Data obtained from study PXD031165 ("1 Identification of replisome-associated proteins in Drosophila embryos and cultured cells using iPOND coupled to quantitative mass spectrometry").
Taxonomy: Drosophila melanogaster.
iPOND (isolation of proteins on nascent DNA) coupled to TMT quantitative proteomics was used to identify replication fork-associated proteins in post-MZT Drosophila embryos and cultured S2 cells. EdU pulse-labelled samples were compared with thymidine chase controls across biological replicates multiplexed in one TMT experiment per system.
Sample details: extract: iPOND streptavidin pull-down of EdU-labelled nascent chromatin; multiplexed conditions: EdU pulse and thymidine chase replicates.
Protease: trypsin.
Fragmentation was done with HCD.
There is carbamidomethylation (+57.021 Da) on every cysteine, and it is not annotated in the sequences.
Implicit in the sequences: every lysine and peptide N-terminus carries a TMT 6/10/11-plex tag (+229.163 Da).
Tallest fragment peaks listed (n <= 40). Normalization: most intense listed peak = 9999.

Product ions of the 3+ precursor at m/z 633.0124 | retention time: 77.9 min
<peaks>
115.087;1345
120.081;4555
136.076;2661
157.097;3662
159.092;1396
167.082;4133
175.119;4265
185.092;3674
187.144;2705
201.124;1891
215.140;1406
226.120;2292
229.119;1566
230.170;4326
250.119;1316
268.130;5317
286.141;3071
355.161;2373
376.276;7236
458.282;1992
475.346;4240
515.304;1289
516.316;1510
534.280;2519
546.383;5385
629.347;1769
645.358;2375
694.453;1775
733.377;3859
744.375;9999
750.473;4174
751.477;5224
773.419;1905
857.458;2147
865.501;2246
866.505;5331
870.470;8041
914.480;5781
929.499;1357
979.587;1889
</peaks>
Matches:
- DLGNDLGLPQELVER - 0.99
Elemental formula: C79[13C]4H138N21[15N]O28
Cleavages seen: 11 of 14
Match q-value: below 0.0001
Residues the ladder does not order: D1-L2, L12-E14
Peak identities:
ion	m/z
y1	175.119
y4	516.316
y5	645.358
y6	773.419
y7	870.470
b2	458.282
b3	515.304
b4	629.347
b5	744.375
b6	857.458
b7	914.480
internal DLG	286.141
internal PQE	355.161
whole tag	230.170